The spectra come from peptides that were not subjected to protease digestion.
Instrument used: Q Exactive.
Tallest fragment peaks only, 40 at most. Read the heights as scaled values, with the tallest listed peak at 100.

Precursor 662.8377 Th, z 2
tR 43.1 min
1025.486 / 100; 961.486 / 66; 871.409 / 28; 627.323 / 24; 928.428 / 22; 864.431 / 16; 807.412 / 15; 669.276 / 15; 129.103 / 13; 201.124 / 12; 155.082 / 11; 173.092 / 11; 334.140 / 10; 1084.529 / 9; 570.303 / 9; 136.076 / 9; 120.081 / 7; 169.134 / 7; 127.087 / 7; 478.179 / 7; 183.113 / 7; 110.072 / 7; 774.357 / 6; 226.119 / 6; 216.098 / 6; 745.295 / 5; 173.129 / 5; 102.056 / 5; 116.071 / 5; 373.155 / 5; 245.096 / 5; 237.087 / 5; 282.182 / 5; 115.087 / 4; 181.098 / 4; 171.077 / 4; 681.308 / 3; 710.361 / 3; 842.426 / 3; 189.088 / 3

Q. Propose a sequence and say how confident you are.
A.
#1 ISVPGPM[Oxidation]GPSGPRG - 0.98

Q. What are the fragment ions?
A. {"570.303": "y6", "627.323": "y7", "774.357": "y8", "871.409": "y9", "928.428": "y10", "1025.486": "y11", "201.124": "b2", "710.361": "y8-CH4SO", "807.412": "y9-CH4SO", "864.431": "y10-CH4SO", "961.486": "y11-CH4SO", "183.113": "b2-H2O", "282.182": "b3-H2O", "173.129": "a2", "127.087": "internal-PG-CO", "155.082": "internal-PG", "245.096": "internal-PM[Oxidation]"}

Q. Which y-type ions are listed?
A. y6, y7, y8, y9, y10 and y11.

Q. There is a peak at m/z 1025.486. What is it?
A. For m/z 1025.486, the assignment is y11: the last 11 residues (PGPMGPSGPRG), charge 1+.

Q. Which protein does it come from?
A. Collagen alpha-1(I) chain (COL1A1, P02452), residues 175 to 188.

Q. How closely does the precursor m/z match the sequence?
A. Calculated m/z 662.8375 implies an error of +0.2 ppm.